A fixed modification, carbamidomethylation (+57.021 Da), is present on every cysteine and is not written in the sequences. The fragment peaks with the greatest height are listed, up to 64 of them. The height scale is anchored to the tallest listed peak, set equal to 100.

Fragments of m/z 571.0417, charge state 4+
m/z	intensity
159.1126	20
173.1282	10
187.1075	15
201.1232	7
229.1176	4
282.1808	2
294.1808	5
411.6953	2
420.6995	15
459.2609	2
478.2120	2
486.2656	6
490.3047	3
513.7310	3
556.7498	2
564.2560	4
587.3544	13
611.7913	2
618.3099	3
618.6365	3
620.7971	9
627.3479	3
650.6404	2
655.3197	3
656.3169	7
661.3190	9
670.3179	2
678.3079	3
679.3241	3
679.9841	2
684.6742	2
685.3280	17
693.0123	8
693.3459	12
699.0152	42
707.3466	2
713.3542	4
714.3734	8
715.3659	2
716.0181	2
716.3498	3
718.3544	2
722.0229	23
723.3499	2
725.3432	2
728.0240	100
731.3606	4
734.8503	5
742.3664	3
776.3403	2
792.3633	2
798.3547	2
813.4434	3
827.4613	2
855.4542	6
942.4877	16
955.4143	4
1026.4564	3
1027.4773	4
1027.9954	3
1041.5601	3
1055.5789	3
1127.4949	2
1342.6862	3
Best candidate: VSLERLDLDLTADSQPPVFK, carrying a potassium ion in place of a proton (+37.956 Da) at an undetermined site
Est. probability: 90%
Protein's organism: Homo sapiens
What each peak is: {"a2": 159.1126, "int(SL-28)": 173.1282, "b2": 187.1075, "int(SL)": 201.1232, "int(LD)": 229.1176, "b3-18": 282.1808, "y2": 294.1808, "y8^2+": 478.2120, "int(SLER)": 486.2656, "y4": 490.3047, "y9^2+": 513.7310, "y10^2+": 564.2560, "y5": 587.3544, "y11-18^2+": 611.7913, "y16^3+": 618.3099, "y11^2+": 620.7971, "y17^3+": 661.3190, "y12^2+": 678.3079, "y18^3+": 699.0152, "y19^3+": 728.0240, "b13-18^2+": 731.3606, "y13^2+": 734.8503, "y14^2+": 792.3633, "b7": 813.4434, "y8": 955.4143, "y9": 1026.4564, "b9": 1041.5601, "y10": 1127.4949}

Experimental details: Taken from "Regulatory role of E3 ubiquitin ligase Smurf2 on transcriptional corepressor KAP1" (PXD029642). Species: Homo sapiens. Recorded for this sample: strain: HEK293T; material: cells; genotype: FLAG-KAP1 overexpression. The enzyme used for digestion was trypsin. Precursors were fragmented using HCD; instrument: Q Exactive.